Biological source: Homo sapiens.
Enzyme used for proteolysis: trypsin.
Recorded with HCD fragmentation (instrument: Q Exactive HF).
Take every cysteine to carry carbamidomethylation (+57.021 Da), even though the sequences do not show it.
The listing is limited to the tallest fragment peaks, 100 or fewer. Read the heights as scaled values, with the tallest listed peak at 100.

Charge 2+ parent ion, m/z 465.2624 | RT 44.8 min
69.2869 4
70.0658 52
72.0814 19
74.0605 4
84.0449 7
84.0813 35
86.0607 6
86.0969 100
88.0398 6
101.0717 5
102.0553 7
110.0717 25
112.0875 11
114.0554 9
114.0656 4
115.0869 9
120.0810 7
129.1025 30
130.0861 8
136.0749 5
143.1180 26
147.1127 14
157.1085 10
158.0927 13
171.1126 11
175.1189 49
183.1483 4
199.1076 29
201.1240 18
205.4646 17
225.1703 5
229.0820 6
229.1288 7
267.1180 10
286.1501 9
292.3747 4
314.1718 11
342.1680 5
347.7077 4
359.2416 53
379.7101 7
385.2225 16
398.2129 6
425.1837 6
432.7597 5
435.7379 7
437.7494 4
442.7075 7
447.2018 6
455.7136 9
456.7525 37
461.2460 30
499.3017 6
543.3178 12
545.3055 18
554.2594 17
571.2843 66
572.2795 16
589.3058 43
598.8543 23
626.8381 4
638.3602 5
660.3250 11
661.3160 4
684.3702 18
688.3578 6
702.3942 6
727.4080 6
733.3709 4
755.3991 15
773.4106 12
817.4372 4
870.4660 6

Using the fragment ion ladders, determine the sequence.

With m/z 465.2624 and charge 2+, the precursor has a neutral mass of 928.510 Da.

y ladder, starting at 19.018 for water plus a proton, read from the C-terminus:
y1 175.1189: +156.1011 = R
y3 359.2416: +184.1227 = a mass that would fit A + L/I
y(n) 545.3055: +186.0639 = a mass that would fit W, or A + D, or E + G
y(n) 660.3250: +115.0195 = D
y(n) 773.4106: +113.0856 = L/I
Delta mass, final y ion to intact peptide (MH+): 156.11 = R

b ladder, read from the N-terminal end, beginning with a proton (1.007):
b(n) 385.2225: +384.2152 = an unresolved gap
b(n) 571.2843: +186.0618 = a mass that would fit W, or A + D, or E + G
b(n) 684.3702: +113.0859 = L/I
b(n) 755.3991: +71.0289 = A
The gap from the last b ion to the whole peptide (MH+, less water) is 156.11, which corresponds to R

Putting the steps together: RLD<gap 186.0618>LAR. This is not a full sequence. I and L are not distinguished.

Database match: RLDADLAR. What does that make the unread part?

186.0618 = AD (calculated 186.064)
The whole peptide comes to 928.509 Da, against 928.510 measured.

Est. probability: 0.99
Labelled peaks: L/I immonium at 86.0969 | D immonium at 88.0398 | R-NH3 immonium at 112.0875 | y1-H2O at 157.1085 | y1-NH3 at 158.0927 | y1 at 175.1189 | y2-NH3 at 229.1288 | b5 2+ at 286.1501 | y3 at 359.2416 | b3 at 385.2225 | parent-NH3 2+ at 456.7525 | y5 at 545.3055 | b5-NH3 at 554.2594 | b5 at 571.2843 | y6 at 660.3250 | b6 at 684.3702 | a7 at 727.4080 | b7 at 755.3991 | y7 at 773.4106